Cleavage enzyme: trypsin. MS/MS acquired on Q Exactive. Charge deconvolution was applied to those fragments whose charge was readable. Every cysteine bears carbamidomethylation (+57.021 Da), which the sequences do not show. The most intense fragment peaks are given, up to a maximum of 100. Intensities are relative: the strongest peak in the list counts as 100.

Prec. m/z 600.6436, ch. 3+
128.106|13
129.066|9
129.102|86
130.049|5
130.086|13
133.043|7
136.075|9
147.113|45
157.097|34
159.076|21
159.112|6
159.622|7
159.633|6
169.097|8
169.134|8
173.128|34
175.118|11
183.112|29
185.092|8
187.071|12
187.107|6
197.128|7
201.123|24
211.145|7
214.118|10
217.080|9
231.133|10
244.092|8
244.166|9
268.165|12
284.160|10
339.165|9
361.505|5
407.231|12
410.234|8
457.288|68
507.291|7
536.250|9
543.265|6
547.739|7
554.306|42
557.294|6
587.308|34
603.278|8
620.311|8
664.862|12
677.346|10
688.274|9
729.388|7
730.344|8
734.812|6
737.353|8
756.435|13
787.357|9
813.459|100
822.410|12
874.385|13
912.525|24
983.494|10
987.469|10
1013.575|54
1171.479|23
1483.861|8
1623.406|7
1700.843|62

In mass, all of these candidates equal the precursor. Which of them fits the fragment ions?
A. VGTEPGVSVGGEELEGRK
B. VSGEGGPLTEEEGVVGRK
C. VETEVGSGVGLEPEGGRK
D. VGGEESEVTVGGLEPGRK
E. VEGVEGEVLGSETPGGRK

Answer: D, VGGEESEVTVGGLEPGRK. Matching b and y ions: 4 for A, 3 for B, 2 for C, 17 for D and 2 for E.

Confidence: 99%
Peak annotations:
- y8+, 813.459
- a2+, 129.102
- y4+, 457.288
- y17+, 1700.843
- y10+, 1013.575
- y1+, 147.113
- internal VT-CO, 173.128
- b2+, 157.097
- internal VT-H2O, 183.112
- internal VT, 201.123
- y9+, 912.525
- internal GE-CO, 159.076
- y7+, 756.435
- y1-NH3+, 130.086
- y16++, 822.410
- y8++, 407.231
- internal GE, 187.071
- y13++, 664.862
- b10+, 987.469
- b3+, 214.118
- internal ES, 217.080
- b7+, 688.274
- b8+, 787.357
- internal GGE, 244.092
- y10++, 507.291
- y14++, 729.388